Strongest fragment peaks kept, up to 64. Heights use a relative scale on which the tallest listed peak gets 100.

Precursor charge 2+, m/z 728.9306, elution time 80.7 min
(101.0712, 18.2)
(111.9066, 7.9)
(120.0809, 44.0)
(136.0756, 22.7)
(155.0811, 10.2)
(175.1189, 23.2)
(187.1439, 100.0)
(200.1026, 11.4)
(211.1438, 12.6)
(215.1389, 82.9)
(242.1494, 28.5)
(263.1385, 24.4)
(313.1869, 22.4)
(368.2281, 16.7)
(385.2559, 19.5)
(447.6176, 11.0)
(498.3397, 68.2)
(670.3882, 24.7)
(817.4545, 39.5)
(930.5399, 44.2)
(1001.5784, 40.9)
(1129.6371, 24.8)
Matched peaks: {"101.07": "Q immonium", "120.08": "F immonium", "175.12": "y1", "187.14": "a2", "200.10": "int. QA", "211.14": "int. LP", "215.14": "b2", "242.15": "int. IQ", "313.19": "int. IQA", "368.23": "y3-NH3", "385.26": "y3", "498.34": "y4", "670.39": "y6", "817.45": "y7", "930.54": "y8", "1001.58": "y9", "1129.64": "y10"}
Best match: TLIQALFGDLPIR (0.99)
PTMs: none
Elemental formula: C68H113N17O18
Precursor error: +1.2 ppm
Explained intensity: 89%
Backbone bonds with an ion: 9 of 12
Precursor neutral mass: 1455.847 Da
Order not shown by the fragments: T1-L2, G8-D9, P11-I12

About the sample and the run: The sample was sourced from Synechococcus elongatus PCC 7942 = FACHB-805. The study examines how thylakoid membranes and photosynthetic complexes are formed in the cyanobacterium Synechococcus elongatus PCC 7942. Thylakoid biogenesis was modulated by light: cultures were grown 14 days under growth light or high light, then the high-light culture was moved to low light for 5 days. Thylakoid membrane proteomes were compared across these stages by label-free quantification. Experimental condition: strain: PCC 7942; material: isolated thylakoid membranes; genotype: wild type; medium: BG11; treatment: growth light (40 µmol photons m-2 s-1); time: 14 days. Protease for the digest: trypsin. Spectrometer: Q Exactive.